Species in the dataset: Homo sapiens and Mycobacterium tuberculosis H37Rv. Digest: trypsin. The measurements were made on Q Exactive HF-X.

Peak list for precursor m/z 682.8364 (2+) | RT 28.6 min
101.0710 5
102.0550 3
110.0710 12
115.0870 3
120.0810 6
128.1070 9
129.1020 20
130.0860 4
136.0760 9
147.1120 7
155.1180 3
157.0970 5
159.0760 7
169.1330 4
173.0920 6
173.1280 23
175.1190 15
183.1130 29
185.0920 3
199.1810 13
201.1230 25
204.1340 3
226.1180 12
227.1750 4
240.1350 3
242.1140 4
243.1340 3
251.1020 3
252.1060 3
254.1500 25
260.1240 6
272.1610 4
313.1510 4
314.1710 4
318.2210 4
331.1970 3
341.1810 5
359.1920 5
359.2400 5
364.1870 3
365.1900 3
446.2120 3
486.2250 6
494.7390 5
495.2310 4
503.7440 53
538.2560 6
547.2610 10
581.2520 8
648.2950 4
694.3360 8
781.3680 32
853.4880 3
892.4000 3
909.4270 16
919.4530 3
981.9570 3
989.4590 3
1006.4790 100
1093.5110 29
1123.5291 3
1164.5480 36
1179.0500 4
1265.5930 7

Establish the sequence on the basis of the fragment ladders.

Neutral mass 1363.658 Da (precursor m/z 682.8364, 2+).

The y series is read from the C-terminus and starts from water plus a proton (19.018):
y1 175.1190: +156.1012 = R
y3 359.2400: +184.1210 = a gap that may be A + L/I (this step gives no order)
y4 581.2520: +222.0120 = C(+119.00)
y5 694.3360: +113.0840 = L/I
y6 781.3680: +87.0320 = S
y7 909.4270: +128.0590 = Q
y8 1006.4790: +97.0520 = P
y9 1093.5110: +87.0320 = S
y10 1164.5480: +71.0370 = A
y11 1265.5930: +101.0450 = T
The whole peptide (MH+) lies 99.07 above the last y ion, matching V

Series: b; read from: N-terminus; start: a proton (1.007):
b2 201.1230: +200.1157 = a gap that may be L/I + S, or T + V (this step gives no order)
b3 272.1610: +71.0380 = A
b4 359.1920: +87.0310 = S

Together the steps give VTASPQSLC(cys)<gap 184.1210>R, with each open stretch written as its mass. L is written for L/I.

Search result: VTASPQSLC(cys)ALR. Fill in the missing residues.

The gap of 184.1210 is AL, calculated 184.121.
Peptide mass: 1363.659 Da (calculated).

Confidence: strong, 90%
Peaks accounted for: 1006.48 y8 | 503.74 y8 2+ | 1164.55 y10 | 781.37 y6 | 183.11 b2-H2O | 1093.51 y9 | 254.15 b3-H2O | 201.12 b2 | 173.13 a2 | 909.43 y7 | 175.12 y1 | 226.12 int. PQ | 547.26 y9 2+ | 694.34 y5 | 581.25 y4 | 1265.59 y11 | 159.08 int. AS | 538.26 y9-H2O 2+ | 260.12 int. TAS | 173.09 int. TA | 359.19 b4 | 494.74 y8-H2O 2+ | 341.18 b4-H2O | 359.24 y3 | 101.07 Imm-Q | 157.10 int. SP-CO | 272.16 b3 | 242.11 int. TAS-H2O | 495.23 y8-NH3 2+ | 313.15 int. SPQ | 331.20 a4 | 892.40 y7-NH3 | 989.46 y8-NH3 | 446.21 y7-H2O 2+ | 185.09 int. SP